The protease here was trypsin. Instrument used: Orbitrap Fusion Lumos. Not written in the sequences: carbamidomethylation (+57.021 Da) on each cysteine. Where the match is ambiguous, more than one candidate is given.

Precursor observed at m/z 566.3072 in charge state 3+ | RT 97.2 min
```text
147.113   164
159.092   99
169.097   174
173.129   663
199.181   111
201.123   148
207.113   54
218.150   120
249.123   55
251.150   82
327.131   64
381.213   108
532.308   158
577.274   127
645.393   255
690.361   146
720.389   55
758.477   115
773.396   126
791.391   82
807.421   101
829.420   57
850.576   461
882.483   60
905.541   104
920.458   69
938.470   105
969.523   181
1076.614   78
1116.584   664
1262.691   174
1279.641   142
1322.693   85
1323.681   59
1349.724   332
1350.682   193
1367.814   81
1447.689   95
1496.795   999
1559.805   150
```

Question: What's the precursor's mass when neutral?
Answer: 1695.900 Da = 3 × (m/z − 1.00728).

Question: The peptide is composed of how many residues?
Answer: The peptide is 14 residues long.

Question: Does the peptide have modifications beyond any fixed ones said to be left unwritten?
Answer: The answer is no.

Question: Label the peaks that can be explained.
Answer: 147.113 (y1 +K), 218.150 (y2 +A), 381.213 (y3 +Y), 807.421 (y7), 1076.614 (y9 +IR), 1262.691 (y10 +W), 1349.724 (y11 +S), 1496.795 (y12 +F), 201.123 (b2 +SI), 969.523 (b8-H2O), 173.129 (a2), 159.092 (imm W)

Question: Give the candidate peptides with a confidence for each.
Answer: SIFSWIRPTIDYAK 0.99
Probably mixed in: LHPDNLTFILTNLGK, charge 3, m/z 565.99; its peaks: 251.150 (b2), 532.308 (y5), 577.274 (b5), 645.393 (y6), 690.361 (b6), 758.477 (y7), 905.541 (y8), 938.470 (b8)